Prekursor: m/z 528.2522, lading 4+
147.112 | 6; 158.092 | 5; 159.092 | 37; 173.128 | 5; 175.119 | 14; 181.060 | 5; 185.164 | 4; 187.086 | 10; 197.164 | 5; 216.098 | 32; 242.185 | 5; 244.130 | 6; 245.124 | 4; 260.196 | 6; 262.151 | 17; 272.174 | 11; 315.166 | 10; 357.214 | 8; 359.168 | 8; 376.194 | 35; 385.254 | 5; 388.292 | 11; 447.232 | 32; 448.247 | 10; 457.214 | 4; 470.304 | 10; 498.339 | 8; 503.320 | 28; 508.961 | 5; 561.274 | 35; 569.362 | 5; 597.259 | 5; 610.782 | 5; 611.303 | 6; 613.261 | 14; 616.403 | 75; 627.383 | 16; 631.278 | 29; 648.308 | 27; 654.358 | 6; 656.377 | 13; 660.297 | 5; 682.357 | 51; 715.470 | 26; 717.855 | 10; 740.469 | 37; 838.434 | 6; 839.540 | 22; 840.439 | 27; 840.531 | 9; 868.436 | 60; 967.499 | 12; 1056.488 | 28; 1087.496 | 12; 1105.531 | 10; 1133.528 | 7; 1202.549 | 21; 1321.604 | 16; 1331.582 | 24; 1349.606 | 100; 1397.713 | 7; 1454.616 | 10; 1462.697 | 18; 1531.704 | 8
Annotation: 158.092 [y1-NH3], 159.092 [imm. W], 175.119 [y1], 242.185 [b2], 245.124 [y2-NH3], 262.151 [y2], 315.166 [internal ISN], 359.168 [y3-NH3], 376.194 [y3], 447.232 [y4], 561.274 [y5], 610.782 [b10 2+], 613.261 [y11-H2O 2+], 631.278 [y6-NH3], 648.308 [y6], 656.377 [b5], 1105.531 [a9], 1133.528 [b9], 1202.549 [b10-H2O], 1321.604 [a11], 1349.606 [b11], 1454.616 [y13], 1462.697 [b12], 1531.704 [b13-H2O]
Proposed peptide: KIWLDPNEVSEISNANSR with a calcium ion in place of two protons (+37.947 Da) (unlocalised)
Certainty: 90%
From protein: Ribosomal protein L19 (BJF96_g989, A0A2J8CFP4)
Location: 35-52
Species: Verticillium dahliae
Neutral mass: 2108.980 Da

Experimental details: The sample under study is from Verticillium dahliae JR2. Recorded for this sample: strain: JR2; material: mycelium; medium: simulated xylem medium; time: 2 days; extract: GFP pull-down eluate. The digestion used trypsin. The mass spectrometer used for acquisition was Q Exactive HF. Fragment m/z values are singly charged equivalents where a charge could be assigned, and as recorded otherwise.